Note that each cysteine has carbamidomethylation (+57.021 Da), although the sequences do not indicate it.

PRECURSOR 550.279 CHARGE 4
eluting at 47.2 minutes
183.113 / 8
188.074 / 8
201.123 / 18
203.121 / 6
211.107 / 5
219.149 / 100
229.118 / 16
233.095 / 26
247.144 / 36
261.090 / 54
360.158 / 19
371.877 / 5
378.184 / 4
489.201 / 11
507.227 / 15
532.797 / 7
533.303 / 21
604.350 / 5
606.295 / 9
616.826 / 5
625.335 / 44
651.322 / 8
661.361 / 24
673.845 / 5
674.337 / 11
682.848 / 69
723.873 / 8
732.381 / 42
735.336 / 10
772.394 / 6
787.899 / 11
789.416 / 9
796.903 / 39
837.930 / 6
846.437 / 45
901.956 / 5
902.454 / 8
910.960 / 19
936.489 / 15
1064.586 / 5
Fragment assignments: 201.12 = int(EV-CO), 211.11 = int(EV-H2O), 219.15 = a2, 229.12 = int(EV), 233.10 = int(ME-CO), 247.14 = b2, 261.09 = int(ME), 360.16 = int(VME), 378.18 = b3, 489.20 = int(MEVE), 507.23 = b4, 532.80 = y10 2+, 533.30 = y5, 606.30 = b5, 616.83 = y12-NH3 2+, 625.34 = y12 2+, 651.32 = y18 3+, 661.36 = y7, 673.85 = y13-H2O 2+, 674.34 = y13-NH3 2+, 682.85 = y13 2+, 723.87 = y14-NH3 2+, 732.38 = y14 2+, 735.34 = b6, 772.39 = y8-NH3, 787.90 = y15-H2O 2+, 789.42 = y8, 796.90 = y15 2+, 837.93 = y16-NH3 2+, 846.44 = y16 2+, 901.96 = y17-H2O 2+, 902.45 = y17-NH3 2+, 910.96 = y17 2+, 936.49 = y9, 1064.59 = y10
Putative IDs:
- FVMEVEVDGQKFQGAGSNKK 0.99
Modifications: none | Monoisotopic mass: 2197.0838 Da | Matched intensity: 96% | Cleavages seen: 12 of 19 | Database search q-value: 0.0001 | From protein: Interleukin enhancer-binding factor 3 (ILF3, Q12906)

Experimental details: Source organism: Homo sapiens. Conditions of this sample: strain: HEK-293T; material: cells. The protease used was trypsin. The mass spectrometer used was Q Exactive, with HCD as the fragmentation method.